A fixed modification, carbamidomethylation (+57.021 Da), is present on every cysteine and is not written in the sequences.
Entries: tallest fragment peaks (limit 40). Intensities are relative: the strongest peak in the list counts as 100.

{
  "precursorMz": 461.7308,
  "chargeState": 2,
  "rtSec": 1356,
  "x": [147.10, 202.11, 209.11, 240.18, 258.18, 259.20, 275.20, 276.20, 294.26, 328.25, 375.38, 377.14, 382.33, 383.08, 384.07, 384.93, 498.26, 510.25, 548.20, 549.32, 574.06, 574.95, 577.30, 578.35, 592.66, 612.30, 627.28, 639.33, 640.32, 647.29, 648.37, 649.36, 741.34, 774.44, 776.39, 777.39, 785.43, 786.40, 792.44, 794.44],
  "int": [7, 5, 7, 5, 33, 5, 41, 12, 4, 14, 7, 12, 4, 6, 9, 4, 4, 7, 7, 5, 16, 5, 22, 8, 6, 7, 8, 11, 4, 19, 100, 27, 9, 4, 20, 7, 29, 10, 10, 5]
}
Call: HHAMAVEK [near certain]
PTMs: none
Chemical formula: C39H63N13O11S
Annotated peaks:
m/z 147.10: y1
m/z 258.18: y2-18
m/z 275.20: b2
m/z 276.20: y2
m/z 328.25: b3-18
m/z 375.38: y3
m/z 548.20: b5
m/z 577.30: y5
m/z 578.35: y5 M+1
m/z 647.29: b6
m/z 648.37: y6
m/z 649.36: y6 M+1
m/z 776.39: b7
m/z 777.39: b7 M+1
m/z 785.43: y7
m/z 786.40: y7 M+1

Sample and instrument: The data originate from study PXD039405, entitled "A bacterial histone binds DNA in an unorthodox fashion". Sample details: organism: Bdellovibrio bacteriovorus; material: cells; extract: sucrose gradient top fraction (soluble cytosolic proteins); method: LTQ Orbitrap Velos, CID, 120 min stepped gradient. Proteins were proteolysed with trypsin. Fragmentation was carried out by CID. The fragment scans are low resolution (about ±0.5 m/z).